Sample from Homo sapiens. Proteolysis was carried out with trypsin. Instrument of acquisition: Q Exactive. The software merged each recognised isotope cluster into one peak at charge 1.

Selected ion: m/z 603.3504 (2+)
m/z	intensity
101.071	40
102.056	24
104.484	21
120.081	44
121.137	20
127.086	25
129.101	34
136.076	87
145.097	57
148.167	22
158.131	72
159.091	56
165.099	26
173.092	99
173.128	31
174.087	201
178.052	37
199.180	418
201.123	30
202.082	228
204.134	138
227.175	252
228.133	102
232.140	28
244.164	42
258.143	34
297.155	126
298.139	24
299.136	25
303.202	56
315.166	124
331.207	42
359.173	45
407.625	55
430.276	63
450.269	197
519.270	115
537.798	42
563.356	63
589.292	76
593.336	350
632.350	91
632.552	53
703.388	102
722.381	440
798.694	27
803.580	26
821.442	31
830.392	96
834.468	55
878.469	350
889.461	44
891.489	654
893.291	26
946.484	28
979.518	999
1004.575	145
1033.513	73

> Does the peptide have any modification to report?
The answer is no.

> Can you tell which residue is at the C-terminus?
R, that is, arginine.

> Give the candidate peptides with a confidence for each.
LLTGVEYVVGR
Estimated probability: 99%

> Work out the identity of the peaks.
immonium E at 102.056, immonium Y at 136.076, a2 at 199.180, b2 at 227.175, y2 at 232.140, int(TGV) at 258.143, y3 at 331.207, y4 at 430.276, y10-H2O++ at 537.798, y5 at 593.336, y6 at 722.381, y7 at 821.442, y8 at 878.469, y9 at 979.518

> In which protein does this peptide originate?
Nibrin (NBN, O60934), residues 18 to 28.

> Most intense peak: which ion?
The m/z 979.518 peak is y9, meaning the last 9 residues (TGVEYVVGR), charge 1+.

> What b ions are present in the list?
b2.